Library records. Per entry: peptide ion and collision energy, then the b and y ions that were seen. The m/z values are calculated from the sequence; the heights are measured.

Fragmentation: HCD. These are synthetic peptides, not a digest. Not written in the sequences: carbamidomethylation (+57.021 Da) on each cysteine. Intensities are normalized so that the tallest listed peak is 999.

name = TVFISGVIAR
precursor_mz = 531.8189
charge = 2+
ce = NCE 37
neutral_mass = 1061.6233
       mz  Relative Annotation
  175.119       160        y1
  201.123       559        b2
  246.156        40        y2
  348.192       170        b3
  359.240        50        y3
  458.309        30        y4
  515.330       220        y5
  602.362       999        y6
  715.446       360        y7
  862.515       749        y8

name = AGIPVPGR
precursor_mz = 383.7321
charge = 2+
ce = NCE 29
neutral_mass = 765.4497
       mz  Relative Annotation
  129.066        20        b2
  175.119        50        y1
  242.150        30        b3
  263.161       250      y5++
  329.193       599        y3
  428.262        60        y4
  525.314       999        y5

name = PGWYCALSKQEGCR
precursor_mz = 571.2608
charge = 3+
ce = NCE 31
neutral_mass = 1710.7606
       mz  Relative Annotation
  155.081       250        b2
  175.119       260        y1
  335.150        20        y2
  341.161       190        b3
  389.187       110      y6++
  392.171       230        y3
  432.703       110      y7++
  489.245        40      y8++
  504.224        70        b4
  521.214       270        y4
  524.764       120      y9++
  596.284        90     b10++
  604.779       430     y10++
  649.272       509        y5
  664.255        80        b5
  686.311       609     y11++
  735.292       150        b6
  777.367       130        y6
  779.350       360     y12++
  807.861       999     y13++
  848.376        80        b7
  864.399       400        y7
  935.408        30        b8
  977.483       120        y8
 1048.520        90        y9
 1063.503        20        b9
 1208.551        70       y10
 1371.614        20       y11

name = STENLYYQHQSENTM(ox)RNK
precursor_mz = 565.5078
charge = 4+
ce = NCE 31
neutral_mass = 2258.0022
       mz  Relative Annotation
  147.113        20        y1
  189.087       490        b2
  261.156        10        y2
  318.130        20        b3
  333.174        30      y5++
  390.195        50      y6++
  417.257        10        y3
  420.863        70    y10+++
  432.173        40        b4
  454.716        20      y7++
  498.232       100      y8++
  517.904       240    y12+++
  545.257       170        b5
  562.262       170      y9++
  564.292        50        y4
  572.258       629    y13+++
  609.953       250    y14+++
  630.791       569     y10++
  647.967       220    y15+++
  665.340        50        y5
  690.981       130    y16+++
  694.820       360     y11++
  708.320        20        b6
  724.664        20    y17+++
  776.352       999     y12++
  779.383        80        y6
  857.884       979     y13++
  908.425        20        y7
  914.426       250     y14++
  971.447        90     y15++
  995.457        80        y8
 1123.516        70        y9
 1260.575        40       y10

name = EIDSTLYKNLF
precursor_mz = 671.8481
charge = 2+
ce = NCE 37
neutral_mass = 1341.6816
       mz  Relative Annotation
  166.086       999        y1
  243.134       509        b2
  279.170        80        y2
  358.161       190        b3
  393.213        70        y3
  521.308       270        y4
  546.241        50        b5
  659.325        40        b6
  684.372       130        y5
  797.456        60        y6
  822.388       170        b7
  950.483        60        b8
 1064.526        90        b9
 1177.610        40       b10

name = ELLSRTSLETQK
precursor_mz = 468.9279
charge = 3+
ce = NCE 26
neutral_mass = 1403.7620
       mz  Relative Annotation
  147.113        40        y1
  243.134        50        b2
  275.171        20        y2
  309.676        20      y5++
  376.219       140        y3
  481.767       110      y8++
  505.262       170        y4
  525.283       999      y9++
  581.825       839     y10++
  618.346       120        y5
  638.367        40     y11++
  705.378        50        y6
  787.431        30        b7
  806.425        20        y7

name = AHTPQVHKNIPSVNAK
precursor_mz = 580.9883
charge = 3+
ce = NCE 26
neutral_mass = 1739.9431
       mz  Relative Annotation
  147.113        54        y1
  209.103       486        b2
  218.150        54        y2
  310.151       270        b3
  332.193        27        y3
  450.246        81      b8++
  485.788        54      y9++
  507.267        54      b9++
  554.317        54     y10++
  563.809       135     b10++
  615.346       351        y6
  716.407       702     y13++
  766.931       999     y14++
  842.473       135        y8
  970.568        54        y9

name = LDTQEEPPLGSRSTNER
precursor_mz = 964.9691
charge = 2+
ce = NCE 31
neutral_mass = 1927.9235
       mz  Relative Annotation
  175.119       138        y1
  229.118        15        b2
  587.267        31        b5
  606.284        31        y5
  607.318       983     y11++
  671.839       138     y12++
  716.310        31        b6
  736.360        15     y13++
  800.390        31     y14++
  850.914       999     y15++
  908.427        15     y16++
 1213.628        46       y11
 1754.819        46       b16